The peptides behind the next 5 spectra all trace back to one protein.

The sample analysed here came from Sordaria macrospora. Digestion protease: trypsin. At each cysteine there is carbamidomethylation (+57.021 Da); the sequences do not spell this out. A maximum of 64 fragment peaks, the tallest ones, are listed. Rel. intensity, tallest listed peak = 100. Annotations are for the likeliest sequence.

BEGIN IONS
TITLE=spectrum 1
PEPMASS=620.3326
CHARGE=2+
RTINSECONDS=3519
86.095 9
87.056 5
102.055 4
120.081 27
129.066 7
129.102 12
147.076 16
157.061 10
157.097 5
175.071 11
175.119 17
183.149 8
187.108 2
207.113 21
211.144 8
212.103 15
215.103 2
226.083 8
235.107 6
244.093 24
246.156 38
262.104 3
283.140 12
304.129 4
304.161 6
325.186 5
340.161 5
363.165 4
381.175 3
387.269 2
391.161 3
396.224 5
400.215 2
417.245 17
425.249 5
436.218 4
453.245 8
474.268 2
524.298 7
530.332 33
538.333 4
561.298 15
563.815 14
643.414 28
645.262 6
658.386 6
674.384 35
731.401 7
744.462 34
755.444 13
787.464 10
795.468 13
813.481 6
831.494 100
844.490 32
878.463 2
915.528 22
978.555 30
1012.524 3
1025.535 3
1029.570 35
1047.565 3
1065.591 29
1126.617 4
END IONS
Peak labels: 175.119 -> y1 +R, 304.161 -> y2 +E, 417.245 -> y3 +L, 530.332 -> y4 +L, 643.414 -> y5 +L, 744.462 -> y6 +T, 831.494 -> y7 +S, 978.555 -> y8 +F, 1065.591 -> y9 +S, 175.071 -> b2 +SS, 262.104 -> b3 +S, 400.215 -> y3-NH3, 813.481 -> y7-H2O, 524.298 -> y9-H2O 2+, 157.061 -> b2-H2O, 244.093 -> b3-H2O, 391.161 -> b4-H2O, 147.076 -> a2, 207.113 -> internal-SF-CO, 235.107 -> internal-SF, 86.095 -> Imm-L/I, 102.055 -> Imm-E, 120.081 -> Imm-F
Proposed sequence: SSSFSTLLLER
P(correct): 99%
Probably co-isolated: DVFFGLQQGTK (2+), giving 215.103 -> b2, 561.298 -> y5, 674.384 -> y6, 731.401 -> y7, 1025.535 -> y9

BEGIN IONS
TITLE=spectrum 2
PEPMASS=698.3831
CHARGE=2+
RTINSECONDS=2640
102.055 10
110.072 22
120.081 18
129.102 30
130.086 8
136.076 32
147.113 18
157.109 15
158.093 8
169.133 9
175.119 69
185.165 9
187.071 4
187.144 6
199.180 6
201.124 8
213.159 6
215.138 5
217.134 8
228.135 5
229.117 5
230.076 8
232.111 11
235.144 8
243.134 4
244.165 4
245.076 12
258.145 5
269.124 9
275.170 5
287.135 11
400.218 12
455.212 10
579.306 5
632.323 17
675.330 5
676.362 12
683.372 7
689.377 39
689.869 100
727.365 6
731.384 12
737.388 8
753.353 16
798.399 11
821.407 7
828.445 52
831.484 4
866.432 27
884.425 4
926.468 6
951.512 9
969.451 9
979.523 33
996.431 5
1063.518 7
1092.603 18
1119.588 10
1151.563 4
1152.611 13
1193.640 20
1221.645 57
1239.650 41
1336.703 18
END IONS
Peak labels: 175.119 -> y1 +R, 831.484 -> y7, 1152.611 -> y10 +SSF, 1239.650 -> y11 +S, 753.353 -> b7, 866.432 -> b8 +L, 979.523 -> b9 +L, 1092.603 -> b10 +L, 1221.645 -> b11 +E, 157.109 -> y1-H2O, 158.093 -> y1-NH3, 287.135 -> y2-NH3, 400.218 -> y3-NH3, 689.377 -> p-H2O 2+, 689.869 -> p-NH3 2+, 187.144 -> internal-TL-CO, 215.138 -> internal-TL, 243.134 -> internal-LE, 102.055 -> Imm-E, 120.081 -> Imm-F
Proposed sequence: RSSSFSTLLLER
P(correct): 99%

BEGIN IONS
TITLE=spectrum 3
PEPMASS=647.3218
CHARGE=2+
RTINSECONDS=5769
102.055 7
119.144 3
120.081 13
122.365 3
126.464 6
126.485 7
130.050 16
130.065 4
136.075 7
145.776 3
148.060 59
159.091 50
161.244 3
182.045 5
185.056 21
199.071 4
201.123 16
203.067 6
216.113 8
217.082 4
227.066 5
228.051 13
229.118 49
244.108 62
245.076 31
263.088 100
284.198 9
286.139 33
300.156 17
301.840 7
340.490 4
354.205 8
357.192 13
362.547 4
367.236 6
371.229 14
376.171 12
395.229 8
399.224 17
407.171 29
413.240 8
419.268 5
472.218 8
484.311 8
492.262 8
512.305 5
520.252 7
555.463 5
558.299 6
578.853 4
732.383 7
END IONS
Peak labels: 148.060 -> y1 +E, 263.088 -> y2 +D, 376.171 -> y3 +I, 229.118 -> b2 +VE, 286.139 -> b3 +G, 399.224 -> b4 +L, 512.305 -> b5 +L, 130.050 -> y1-H2O, 245.076 -> y2-H2O, 201.123 -> a2, 371.229 -> a4, 484.311 -> a5, 216.113 -> internal-GW-CO, 244.108 -> internal-GW, 284.198 -> internal-GLL, 300.156 -> internal-EGL, 357.192 -> internal-GWI, 407.171 -> internal-YGW, 413.240 -> internal-EGLL, 472.218 -> internal-GWID, 520.252 -> internal-LYGW, 102.055 -> Imm-E, 136.075 -> Imm-Y, 159.091 -> Imm-W
Proposed sequence: VEGLLYGWIDE
P(correct): 99%

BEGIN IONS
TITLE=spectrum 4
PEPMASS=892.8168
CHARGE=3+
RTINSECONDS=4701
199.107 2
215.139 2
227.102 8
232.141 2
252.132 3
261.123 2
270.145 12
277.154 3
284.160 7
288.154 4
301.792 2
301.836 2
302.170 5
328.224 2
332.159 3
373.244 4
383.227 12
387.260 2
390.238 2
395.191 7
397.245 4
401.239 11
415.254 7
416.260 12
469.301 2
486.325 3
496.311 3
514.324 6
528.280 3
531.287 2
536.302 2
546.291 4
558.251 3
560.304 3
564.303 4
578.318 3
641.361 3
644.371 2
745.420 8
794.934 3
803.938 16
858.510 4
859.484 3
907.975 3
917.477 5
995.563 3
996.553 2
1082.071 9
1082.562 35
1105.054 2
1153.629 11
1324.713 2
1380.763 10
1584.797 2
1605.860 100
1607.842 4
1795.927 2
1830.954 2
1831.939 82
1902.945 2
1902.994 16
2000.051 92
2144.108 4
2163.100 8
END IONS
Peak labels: 232.141 -> y2 +GR, 416.260 -> y4 +LA, 531.287 -> y5 +D, 644.371 -> y6 +L, 745.420 -> y7 +T, 858.510 -> y8 +L, 995.563 -> y9 +H, 1153.629 -> y11 +GT, 1380.763 -> y14 +GGL, 1605.860 -> y17 +PGA, 1831.939 -> y19 +PE, 1902.994 -> y20 +A, 2000.051 -> y21 +P, 2163.100 -> y22 +Y, 1082.071 -> y22 2+, 288.154 -> b3 +VST, 401.239 -> b4 +L, 514.324 -> b5 +I, 794.934 -> y17-NH3 2+, 907.975 -> y19-NH3 2+, 270.145 -> b3-H2O, 383.227 -> b4-H2O, 496.311 -> b5-H2O, 373.244 -> a4, 486.325 -> a5, 199.107 -> internal-PE-CO, 215.139 -> internal-TL, 227.102 -> internal-PE, 261.123 -> internal-YP, 277.154 -> internal-IY, 284.160 -> internal-STL-H2O, 302.170 -> internal-STL, 328.224 -> internal-TLI, 332.159 -> internal-YPA, 390.238 -> internal-LIY, 395.191 -> internal-PAPE, 415.254 -> internal-STLI
Proposed sequence: VSTLIYPAPEPGAGGLGTHLTLDLAGR
P(correct): 99%

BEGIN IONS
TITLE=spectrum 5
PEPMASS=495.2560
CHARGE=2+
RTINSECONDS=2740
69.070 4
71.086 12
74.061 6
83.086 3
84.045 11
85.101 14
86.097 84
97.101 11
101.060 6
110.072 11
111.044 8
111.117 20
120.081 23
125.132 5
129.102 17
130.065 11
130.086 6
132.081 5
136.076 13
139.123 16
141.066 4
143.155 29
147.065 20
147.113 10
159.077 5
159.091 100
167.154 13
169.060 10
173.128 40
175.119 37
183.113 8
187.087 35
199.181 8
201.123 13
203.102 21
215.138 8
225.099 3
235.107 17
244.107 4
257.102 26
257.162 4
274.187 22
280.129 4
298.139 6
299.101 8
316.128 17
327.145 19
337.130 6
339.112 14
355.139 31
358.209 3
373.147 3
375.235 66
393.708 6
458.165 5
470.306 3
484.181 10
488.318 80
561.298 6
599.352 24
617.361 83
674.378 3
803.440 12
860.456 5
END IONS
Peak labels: 175.119 -> y1 +R, 274.187 -> y2 +V, 375.235 -> y3 +T, 488.318 -> y4 +L, 617.361 -> y5 +E, 803.440 -> y6 +W, 860.456 -> y7 +G, 373.147 -> b3 +EGW, 257.162 -> y2-NH3, 358.209 -> y3-NH3, 470.306 -> y4-H2O, 599.352 -> y5-H2O, 393.708 -> y6-NH3 2+, 169.060 -> b2-H2O, 355.139 -> b3-H2O, 484.181 -> b4-H2O, 159.077 -> a2, 173.128 -> internal-TV-CO, 183.113 -> internal-TV-H2O, 201.123 -> internal-TV, 215.138 -> internal-LT, 244.107 -> internal-GW, 316.128 -> internal-WE, 74.061 -> Imm-T, 84.045 -> Imm-E-H2O, 86.097 -> Imm-L/I, 159.091 -> Imm-W
Proposed sequence: EGWELTVR
P(correct): 99%

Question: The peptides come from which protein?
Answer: L-2-hydroxyglutarate dehydrogenase, mitochondrial (SMACR_03784, A0A8S8ZFF2).

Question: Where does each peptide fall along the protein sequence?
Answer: RSSSFSTLLLER (75-86), SSSFSTLLLER (76-86), EGWELTVR (237-244), VSTLIYPAPEPGAGGLGTHLTLDLAGR (301-327), VEGLLYGWIDE (427-437).

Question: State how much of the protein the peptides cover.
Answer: In residues: 58 of 437, or 13%.